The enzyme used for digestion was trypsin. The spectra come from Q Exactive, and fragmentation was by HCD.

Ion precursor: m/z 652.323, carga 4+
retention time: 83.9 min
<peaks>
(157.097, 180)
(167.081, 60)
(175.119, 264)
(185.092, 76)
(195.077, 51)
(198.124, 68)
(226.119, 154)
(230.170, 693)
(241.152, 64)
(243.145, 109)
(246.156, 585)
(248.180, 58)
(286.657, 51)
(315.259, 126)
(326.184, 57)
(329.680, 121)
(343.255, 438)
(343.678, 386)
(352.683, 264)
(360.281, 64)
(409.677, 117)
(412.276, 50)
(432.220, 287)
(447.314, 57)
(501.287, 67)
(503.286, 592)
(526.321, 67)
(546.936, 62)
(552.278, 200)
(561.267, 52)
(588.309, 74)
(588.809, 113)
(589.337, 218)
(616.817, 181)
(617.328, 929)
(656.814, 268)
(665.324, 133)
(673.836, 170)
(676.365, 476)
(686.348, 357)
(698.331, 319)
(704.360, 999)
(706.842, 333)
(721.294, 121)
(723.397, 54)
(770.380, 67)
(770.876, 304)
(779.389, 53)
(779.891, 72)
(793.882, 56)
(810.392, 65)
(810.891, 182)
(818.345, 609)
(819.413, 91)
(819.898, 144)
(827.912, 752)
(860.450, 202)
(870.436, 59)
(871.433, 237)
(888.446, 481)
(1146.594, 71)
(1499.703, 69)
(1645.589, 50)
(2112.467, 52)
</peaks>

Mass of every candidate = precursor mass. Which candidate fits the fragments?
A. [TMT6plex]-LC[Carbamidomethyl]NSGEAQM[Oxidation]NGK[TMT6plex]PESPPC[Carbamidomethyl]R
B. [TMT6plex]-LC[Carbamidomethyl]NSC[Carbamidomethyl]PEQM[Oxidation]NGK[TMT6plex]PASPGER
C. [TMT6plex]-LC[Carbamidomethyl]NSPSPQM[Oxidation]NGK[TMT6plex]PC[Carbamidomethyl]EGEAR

C fits best. The matched b and y ions number 5 for A, 5 for B and 15 for C.

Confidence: 0.90
Peak annotations:
175.12	y1 +R
246.16	y2 +A
432.22	y4 +GE
561.27	y5 +E
721.29	y6 +C[Carbamidomethyl]
818.35	y7 +P
409.68	y7(2+)
588.31	y8(2+) +K[TMT6plex]
616.82	y9(2+) +G
673.84	y10(2+) +N
343.26	b1 +[TMT6plex]-L
503.29	b2 +C[Carbamidomethyl]
617.33	b3 +N
704.36	b4 +S
888.45	b6 +PS
665.32	y10-17(2+)
686.35	b4-18
870.44	b6-18
315.26	a1
589.34	a3
676.37	a4
860.45	a6
157.10	internal-SP-28
167.08	internal-SP-18
185.09	internal-SP
198.12	internal-PQ-28
226.12	internal-PQ
230.17	tag ion